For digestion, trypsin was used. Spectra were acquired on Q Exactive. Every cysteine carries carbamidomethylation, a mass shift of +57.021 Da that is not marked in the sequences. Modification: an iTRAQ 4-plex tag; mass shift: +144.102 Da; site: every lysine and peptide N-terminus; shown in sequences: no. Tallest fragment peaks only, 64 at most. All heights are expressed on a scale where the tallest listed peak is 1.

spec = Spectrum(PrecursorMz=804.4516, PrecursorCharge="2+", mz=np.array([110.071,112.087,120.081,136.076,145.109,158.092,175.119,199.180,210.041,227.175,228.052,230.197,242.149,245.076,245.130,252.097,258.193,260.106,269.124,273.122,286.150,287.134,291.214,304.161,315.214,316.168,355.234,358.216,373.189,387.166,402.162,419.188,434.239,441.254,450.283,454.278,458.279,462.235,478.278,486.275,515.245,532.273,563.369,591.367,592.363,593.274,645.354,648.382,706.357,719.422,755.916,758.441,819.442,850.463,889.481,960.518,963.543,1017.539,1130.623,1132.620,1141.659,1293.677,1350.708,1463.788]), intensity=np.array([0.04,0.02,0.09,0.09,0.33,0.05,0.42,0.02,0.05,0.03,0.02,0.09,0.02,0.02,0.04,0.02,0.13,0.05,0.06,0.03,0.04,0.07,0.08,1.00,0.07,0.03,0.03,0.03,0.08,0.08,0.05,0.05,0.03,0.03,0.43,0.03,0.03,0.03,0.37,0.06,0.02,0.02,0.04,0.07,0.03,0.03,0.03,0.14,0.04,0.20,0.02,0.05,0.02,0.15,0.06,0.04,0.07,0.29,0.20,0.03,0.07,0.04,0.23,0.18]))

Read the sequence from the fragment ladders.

Neutral mass 1606.889 Da (precursor m/z 804.4516, 2+).

We read the y series from the C-terminus, starting from water plus a proton (19.018):
y1 175.119: +156.101 = R
y2 304.161: +129.042 = E
y3 419.188: +115.027 = D
y4 532.273: +113.085 = L/I
y5 645.354: +113.081 = L/I
y6 758.441: +113.087 = L/I
y7 889.481: +131.040 = M
y8 960.518: +71.037 = A
y9 1017.539: +57.021 = G
y10 1130.623: +113.084 = L/I
y11 1293.677: +163.054 = Y
y12 1350.708: +57.031 = G
Final y -> MH+: 257.19 = L/I with the terminal +144.10

The b series goes from the N-terminus, and its starting value is a proton (1.007):
b1 258.193: +257.186 = L/I with the terminal +144.10
b2 315.214: +57.021 = G
b3 478.278: +163.064 = Y
b4 591.367: +113.089 = L/I
b5 648.382: +57.015 = G
b6 719.422: +71.040 = A
b7 850.463: +131.041 = M
b8 963.543: +113.080 = L/I

Match = IGYLGAMLLLDER, mass (calc.) = 1606.887 Da. Caveat: nothing in these steps tells L from I.

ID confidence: confident
Annotated peaks: [(112.087, "Imm-R-NH3"), (136.076, "Imm-Y"), (145.109, "cleaved tag"), (158.092, "y1-NH3"), (175.119, "y1"), (199.180, "internal LL-CO"), (227.175, "internal LL"), (230.197, "a1"), (242.149, "internal LGA"), (245.076, "internal DE"), (245.130, "internal ML"), (258.193, "b1"), (260.106, "internal GAM"), (286.150, "y2-H2O"), (287.134, "y2-NH3"), (304.161, "y2"), (315.214, "b2"), (316.168, "internal AML"), (358.216, "internal MLL"), (373.189, "internal LGAM"), (402.162, "y3-NH3"), (419.188, "y3"), (450.283, "a3"), (478.278, "b3"), (515.245, "y4-NH3"), (532.273, "y4"), (563.369, "a4"), (591.367, "b4"), (645.354, "y5"), (648.382, "b5"), (719.422, "b6"), (758.441, "y6"), (850.463, "b7"), (889.481, "y7"), (960.518, "y8"), (963.543, "b8"), (1017.539, "y9"), (1130.623, "y10"), (1293.677, "y11"), (1350.708, "y12")]